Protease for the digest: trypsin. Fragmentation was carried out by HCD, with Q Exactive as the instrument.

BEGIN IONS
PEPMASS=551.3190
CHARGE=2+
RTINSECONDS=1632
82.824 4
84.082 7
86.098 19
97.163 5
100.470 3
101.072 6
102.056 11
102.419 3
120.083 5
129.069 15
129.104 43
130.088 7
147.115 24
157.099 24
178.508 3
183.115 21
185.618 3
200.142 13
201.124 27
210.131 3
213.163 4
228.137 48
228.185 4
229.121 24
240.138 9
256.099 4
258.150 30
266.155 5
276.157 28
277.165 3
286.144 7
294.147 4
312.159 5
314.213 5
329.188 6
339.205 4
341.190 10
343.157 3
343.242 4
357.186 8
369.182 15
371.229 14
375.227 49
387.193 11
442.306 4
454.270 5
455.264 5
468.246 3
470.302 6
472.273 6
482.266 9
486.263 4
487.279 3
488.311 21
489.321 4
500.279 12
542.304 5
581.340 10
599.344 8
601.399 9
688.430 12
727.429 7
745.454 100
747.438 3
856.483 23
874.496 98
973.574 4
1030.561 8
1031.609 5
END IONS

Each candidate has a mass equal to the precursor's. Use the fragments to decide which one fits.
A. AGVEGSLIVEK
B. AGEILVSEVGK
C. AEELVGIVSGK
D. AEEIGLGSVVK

A: AGVEGSLIVEK.

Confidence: high, 99%
Ions assigned:
| m/z | ion |
|---|---|
| 84.082 | K-NH3 immonium |
| 86.098 | L/I immonium |
| 101.072 | a2 |
| 102.056 | E immonium |
| 129.069 | b2 |
| 129.104 | y1-H2O |
| 130.088 | y1-NH3 |
| 147.115 | y1 |
| 157.099 | internal-GV |
| 183.115 | internal-SL-H2O |
| 200.142 | a3 |
| 201.124 | internal-SL |
| 213.163 | internal-IV |
| 228.137 | b3 |
| 229.121 | internal-VE |
| 258.150 | y2-H2O |
| 276.157 | y2 |
| 286.144 | internal-GVE |
| 357.186 | b4 |
| 371.229 | internal-GSLI |
| 375.227 | y3 |
| 387.193 | internal-EGSL |
| 470.302 | y4-H2O |
| 487.279 | y9(2+) |
| 488.311 | y4 |
| 542.304 | p-H2O(2+) |
| 601.399 | y5 |
| 688.430 | y6 |
| 745.454 | y7 |
| 856.483 | y8-H2O |
| 874.496 | y8 |
| 973.574 | y9 |